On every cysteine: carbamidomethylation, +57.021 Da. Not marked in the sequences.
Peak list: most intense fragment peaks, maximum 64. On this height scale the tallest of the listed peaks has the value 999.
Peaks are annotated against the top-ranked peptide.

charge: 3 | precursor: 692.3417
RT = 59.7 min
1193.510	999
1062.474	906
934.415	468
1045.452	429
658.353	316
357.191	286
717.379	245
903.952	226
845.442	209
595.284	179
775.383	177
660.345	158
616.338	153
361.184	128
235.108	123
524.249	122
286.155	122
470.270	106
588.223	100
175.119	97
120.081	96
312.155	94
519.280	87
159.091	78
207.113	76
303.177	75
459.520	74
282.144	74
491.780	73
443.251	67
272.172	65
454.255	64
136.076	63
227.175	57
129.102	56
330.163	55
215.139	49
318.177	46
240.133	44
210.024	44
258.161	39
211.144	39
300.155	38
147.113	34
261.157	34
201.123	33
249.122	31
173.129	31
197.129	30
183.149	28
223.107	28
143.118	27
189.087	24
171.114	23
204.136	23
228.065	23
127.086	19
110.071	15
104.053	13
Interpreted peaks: y1 +R 175.119, y3 +GE 361.184, y5 +WL 660.345, y7 +CN 934.415, y8 +Q 1062.474, y9 +M 1193.510, b2 +VW 286.155, b3 +A 357.191, b4 +I 470.270, y8-NH3 1045.452, a2 258.161, int. LG-CO 143.118, int. LG 171.114, int. IP-CO 183.149, int. TL-H2O 197.129, int. IP 211.144, int. TL 215.139, int. PTT-H2O 282.144, int. PTT 300.155, imm. M 104.053, imm. W 159.091
Peptide call: VWAIPTTLMQCNWLGER
Match probability: 99%
Mods: only the fixed ones | Molecular formula: C93H143N25O25S2 | Calculated monoisotopic mass: 2074.0128 Da | Error: -4.6 ppm | Matched intensity: 56% | Bond coverage: 9 of 16 | Source protein: Amine oxidase domain-containing protein (PPAR00522_LOCUS11308, A0A7S0UXR5) | Location: 163-179 | Neutral mass: 2074.003 Da | Residues whose order the peaks leave open: V1-W2, P5-L8, C11-N12, W13-L14, G15-E16

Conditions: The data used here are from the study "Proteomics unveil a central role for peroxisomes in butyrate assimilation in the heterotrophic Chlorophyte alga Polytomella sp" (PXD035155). Species of origin: Polytomella sp. SAG 198.80. Sample conditions: strain: SAG 198.80; material: cells; medium: HBP medium with butyrate (1 gC/L); time: exponential growth phase. Proteins were digested with trypsin. The spectra were recorded on Q Exactive HF.